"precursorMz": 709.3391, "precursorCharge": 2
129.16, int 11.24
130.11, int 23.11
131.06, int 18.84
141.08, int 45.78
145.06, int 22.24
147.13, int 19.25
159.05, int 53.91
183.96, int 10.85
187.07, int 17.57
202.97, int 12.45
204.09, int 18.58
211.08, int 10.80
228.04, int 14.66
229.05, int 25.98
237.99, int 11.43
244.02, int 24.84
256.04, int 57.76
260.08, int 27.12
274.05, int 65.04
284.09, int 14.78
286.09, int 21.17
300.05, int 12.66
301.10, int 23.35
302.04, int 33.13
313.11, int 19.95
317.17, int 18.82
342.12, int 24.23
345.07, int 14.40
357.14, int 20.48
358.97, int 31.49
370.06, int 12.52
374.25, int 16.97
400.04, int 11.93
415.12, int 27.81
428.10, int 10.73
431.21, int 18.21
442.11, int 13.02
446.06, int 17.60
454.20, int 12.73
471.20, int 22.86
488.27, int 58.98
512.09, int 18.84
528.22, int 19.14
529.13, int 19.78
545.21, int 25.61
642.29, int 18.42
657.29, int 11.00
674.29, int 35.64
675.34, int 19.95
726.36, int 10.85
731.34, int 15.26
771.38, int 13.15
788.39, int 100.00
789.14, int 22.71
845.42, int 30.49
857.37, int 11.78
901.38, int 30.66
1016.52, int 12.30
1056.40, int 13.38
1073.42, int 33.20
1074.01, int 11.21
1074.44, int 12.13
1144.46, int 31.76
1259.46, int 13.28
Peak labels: 147.13 y_1, 260.08 y_2, 374.25 y_3, 488.27 y_4, 674.29 y_5, 788.39 y_6, 901.38 y_7, 1073.42 y_8, 1144.46 y_9, 1259.46 y_10, 274.05 b_3, 345.07 b_4, 357.14 y_3-NH3, 471.20 y_4-NH3, 657.29 y_5-NH3, 1056.40 y_8-NH3, 141.08 b_2-H2O, 256.04 b_3-H2O, 317.17 a_4, 675.34 y_5 iso1
Assignment: ASDAD(+57.02)LNWNNLK
Match confidence: fair
Other candidates: none found

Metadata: Proteolysis was carried out with trypsin. Fragmentation = HCD. Expect fragment mass errors of up to 0.5 m/z.